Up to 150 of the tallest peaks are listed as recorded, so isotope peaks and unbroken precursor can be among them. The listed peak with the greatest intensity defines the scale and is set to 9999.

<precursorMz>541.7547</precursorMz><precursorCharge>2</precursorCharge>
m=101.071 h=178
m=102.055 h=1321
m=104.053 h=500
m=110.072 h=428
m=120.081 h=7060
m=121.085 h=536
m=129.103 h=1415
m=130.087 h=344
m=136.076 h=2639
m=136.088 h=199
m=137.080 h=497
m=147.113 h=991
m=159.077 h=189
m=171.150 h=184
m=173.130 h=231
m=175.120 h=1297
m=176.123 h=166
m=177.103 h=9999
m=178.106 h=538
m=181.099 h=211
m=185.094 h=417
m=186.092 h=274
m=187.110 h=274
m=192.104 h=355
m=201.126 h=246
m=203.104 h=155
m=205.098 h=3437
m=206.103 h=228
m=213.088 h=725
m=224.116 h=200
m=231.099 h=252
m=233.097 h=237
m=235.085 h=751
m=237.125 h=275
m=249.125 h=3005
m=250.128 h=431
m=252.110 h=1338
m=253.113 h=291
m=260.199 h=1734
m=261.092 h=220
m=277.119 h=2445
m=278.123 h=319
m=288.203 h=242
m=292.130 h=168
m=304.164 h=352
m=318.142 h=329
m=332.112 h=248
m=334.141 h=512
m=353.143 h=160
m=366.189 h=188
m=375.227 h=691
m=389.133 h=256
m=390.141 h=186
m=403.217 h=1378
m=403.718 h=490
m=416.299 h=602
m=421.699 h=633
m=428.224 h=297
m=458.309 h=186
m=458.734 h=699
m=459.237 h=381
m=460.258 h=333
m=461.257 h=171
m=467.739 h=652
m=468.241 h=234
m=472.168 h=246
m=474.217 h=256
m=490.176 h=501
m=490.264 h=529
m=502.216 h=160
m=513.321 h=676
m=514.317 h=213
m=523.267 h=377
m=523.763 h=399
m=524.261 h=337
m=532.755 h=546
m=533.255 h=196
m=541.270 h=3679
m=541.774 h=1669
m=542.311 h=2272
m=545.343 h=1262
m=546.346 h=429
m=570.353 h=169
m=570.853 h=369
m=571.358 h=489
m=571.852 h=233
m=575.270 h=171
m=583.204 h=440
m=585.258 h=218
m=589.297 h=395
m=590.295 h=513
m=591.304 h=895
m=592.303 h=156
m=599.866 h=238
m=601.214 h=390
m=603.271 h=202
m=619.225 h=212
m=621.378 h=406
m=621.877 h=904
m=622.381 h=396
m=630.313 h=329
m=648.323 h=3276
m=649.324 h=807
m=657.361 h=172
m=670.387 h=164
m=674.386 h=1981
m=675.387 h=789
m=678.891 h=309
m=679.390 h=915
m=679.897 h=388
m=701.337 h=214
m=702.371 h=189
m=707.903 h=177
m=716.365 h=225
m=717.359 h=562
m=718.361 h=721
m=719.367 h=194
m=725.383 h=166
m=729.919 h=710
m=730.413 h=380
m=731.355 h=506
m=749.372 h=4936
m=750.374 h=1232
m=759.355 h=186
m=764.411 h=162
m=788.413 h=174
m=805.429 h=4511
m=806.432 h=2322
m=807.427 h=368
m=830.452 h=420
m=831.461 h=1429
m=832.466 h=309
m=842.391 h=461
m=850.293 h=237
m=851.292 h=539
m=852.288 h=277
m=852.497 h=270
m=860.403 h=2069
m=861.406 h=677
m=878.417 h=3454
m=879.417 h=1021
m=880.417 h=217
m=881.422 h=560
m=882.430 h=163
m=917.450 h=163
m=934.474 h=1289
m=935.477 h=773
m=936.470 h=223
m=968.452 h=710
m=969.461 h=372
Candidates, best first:
* GFETGTDDLK (0.99)
Chemical formula: C46H71N11O19; Monoisotopic mass: 1081.4928 Da; Precursor mass error: +1.9 ppm; Cleavages seen: 7 of 9; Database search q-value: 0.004; Source protein: Dissimilatory adenylylsulfate reductase beta subunit (SAMN02745219_03057, A0A1M6L4Y0); Position in protein: 117-126; Neutral mass: 1081.495 Da; Specificity: one end was not made by the enzyme; Order taken from the database: G1-F2, T6-D7
Matched peaks: 102.055 Imm-E, 120.081 Imm-F, 121.085 Imm-F iso1, 129.103 y1-H2O, 130.087 y1-NH3, 147.113 y1, 159.077 internal-TG, 177.103 a2, 178.106 a2 iso1, 203.104 internal-ET-CO, 205.098 b2, 206.103 b2 iso1, 213.088 internal-ET-H2O, 231.099 internal-ET, 249.125 internal-FE-CO, 250.128 internal-FE-CO iso1, 260.199 y2, 277.119 internal-FE, 278.123 internal-FE iso1, 332.112 internal-TDD, 334.141 b3, 375.227 y3, 389.133 internal-GTDD, 532.755 precursor-H2O^2, 533.255 precursor-H2O^2 iso1, 591.304 y5, 592.303 y5 iso1, 630.313 y6-H2O, 648.323 y6, 649.324 y6 iso1, 731.355 y7-H2O, 749.372 y7, 750.374 y7 iso1, 860.403 y8-H2O, 861.406 y8-H2O iso1, 878.417 y8, 879.417 y8 iso1, 880.417 y8 iso2

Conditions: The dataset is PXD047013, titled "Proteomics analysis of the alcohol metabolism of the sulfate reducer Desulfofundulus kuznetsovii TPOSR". The sample analysed here came from Desulfofundulus sp. TPOSR. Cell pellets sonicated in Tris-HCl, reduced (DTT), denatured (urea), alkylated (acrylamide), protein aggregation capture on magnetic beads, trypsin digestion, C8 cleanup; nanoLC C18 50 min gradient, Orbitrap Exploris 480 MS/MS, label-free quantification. Sample details: strain: TPOSR (DSM 110707); genome: GCF_011393055.1; material: cells; time: mid-exponential phase. The digestion used trypsin. Spectra from Orbitrap Exploris 480, fragmentation method HCD.